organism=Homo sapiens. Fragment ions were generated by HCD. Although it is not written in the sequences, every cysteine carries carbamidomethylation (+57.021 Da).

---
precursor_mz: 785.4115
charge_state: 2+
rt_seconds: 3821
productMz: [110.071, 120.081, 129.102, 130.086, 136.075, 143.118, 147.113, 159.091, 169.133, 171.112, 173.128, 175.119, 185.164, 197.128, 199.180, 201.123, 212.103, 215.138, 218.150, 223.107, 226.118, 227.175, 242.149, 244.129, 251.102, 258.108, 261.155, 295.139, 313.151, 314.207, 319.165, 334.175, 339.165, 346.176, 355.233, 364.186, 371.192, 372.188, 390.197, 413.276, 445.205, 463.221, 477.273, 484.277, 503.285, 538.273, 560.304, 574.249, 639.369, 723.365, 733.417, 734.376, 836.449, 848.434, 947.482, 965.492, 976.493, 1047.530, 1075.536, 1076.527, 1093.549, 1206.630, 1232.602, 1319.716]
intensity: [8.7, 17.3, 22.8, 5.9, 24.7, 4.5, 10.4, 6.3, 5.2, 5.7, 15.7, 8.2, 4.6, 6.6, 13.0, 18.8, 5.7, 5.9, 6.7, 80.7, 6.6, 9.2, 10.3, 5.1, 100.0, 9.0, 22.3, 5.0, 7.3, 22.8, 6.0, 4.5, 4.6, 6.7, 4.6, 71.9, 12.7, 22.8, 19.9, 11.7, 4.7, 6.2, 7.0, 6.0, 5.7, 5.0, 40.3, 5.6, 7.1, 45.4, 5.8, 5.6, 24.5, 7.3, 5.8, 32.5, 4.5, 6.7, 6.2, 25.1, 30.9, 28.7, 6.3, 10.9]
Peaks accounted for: 129.102: y1-H2O, 130.086: y1-NH3, 136.075: Y immonium, 143.118: int(GI-CO), 147.113: y1, 171.112: int(GI), 199.180: int(LL-CO), 223.107: a2, 227.175: int(LL), 242.149: int(LQ), 244.129: y2-NH3, 251.102: b2, 258.108: int(QE), 261.155: y2, 334.175: int(IYG), 346.176: b3-H2O, 355.233: int(LLQ), 364.186: b3, 371.192: int(LQE), 372.188: y3-H2O, 390.197: y3, 463.221: int(EIYG), 477.273: b4, 484.277: int(LLQE), 503.285: y4, 538.273: y9-H2O++, 560.304: y5, 723.365: y6, 734.376: b6, 836.449: y7, 947.482: y8-H2O, 965.492: y8, 1075.536: y9-H2O, 1076.527: y9-NH3, 1093.549: y9, 1206.630: y10, 1319.716: y11
Candidates:
- SYLLQEIYGIENK (confidence 99%)
Formula: C72H112N16O23
Theoretical neutral mass: 1568.8086 Da
Precursor error: -0.1 ppm
Backbone bonds with an ion: 11 of 12
Observed mass: 1568.808 Da